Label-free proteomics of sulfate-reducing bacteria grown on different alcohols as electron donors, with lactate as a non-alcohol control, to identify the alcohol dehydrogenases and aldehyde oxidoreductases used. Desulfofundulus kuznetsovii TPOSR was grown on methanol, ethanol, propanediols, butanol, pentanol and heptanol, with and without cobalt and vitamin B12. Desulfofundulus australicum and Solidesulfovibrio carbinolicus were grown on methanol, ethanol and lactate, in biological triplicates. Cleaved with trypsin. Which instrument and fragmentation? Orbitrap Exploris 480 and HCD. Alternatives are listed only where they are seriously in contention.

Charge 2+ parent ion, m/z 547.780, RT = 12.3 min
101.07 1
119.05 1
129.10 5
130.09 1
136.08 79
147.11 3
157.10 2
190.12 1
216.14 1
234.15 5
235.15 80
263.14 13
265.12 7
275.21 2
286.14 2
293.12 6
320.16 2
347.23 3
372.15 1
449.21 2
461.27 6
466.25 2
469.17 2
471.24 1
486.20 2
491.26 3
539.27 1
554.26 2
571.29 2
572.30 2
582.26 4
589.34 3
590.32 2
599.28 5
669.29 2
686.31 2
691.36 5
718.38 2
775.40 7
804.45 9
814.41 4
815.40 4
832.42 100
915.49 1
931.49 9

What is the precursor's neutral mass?
The calculation (m/z − 1.00728) × 2 returns 1093.545 Da.

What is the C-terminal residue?
K (lysine).

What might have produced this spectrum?
* YVGGEQNLSK (99%)

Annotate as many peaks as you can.
immonium Q 101.07, y1-H2O 129.10, y1-NH3 130.09, immonium Y 136.08, y1 147.11, VG internal 157.10, y2-H2O 216.14, y2 234.15, a2 235.15, b2 263.14, b3 320.16, y3 347.23, EQN internal 372.15, y4 461.27, y9^2+ 466.25, precursor-NH3^2+ 539.27, y5-NH3 572.30, y5 589.34, y6 718.38, y7 775.40, y8-H2O 814.41, y8-NH3 815.40, y8 832.42, y9 931.49

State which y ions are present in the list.
y1, y2, y3, y4, y5, y6, y7, y8 and y9.

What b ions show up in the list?
b2 and b3.

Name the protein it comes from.
Rossmann fold nucleotide-binding protein (C3Y92_14410, A0A4P6HMD9, Solidesulfovibrio carbinolicus), residues 407 to 416.

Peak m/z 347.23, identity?
That's y3 at m/z 347.23, in other words the last 3 residues (LSK), charge 1+.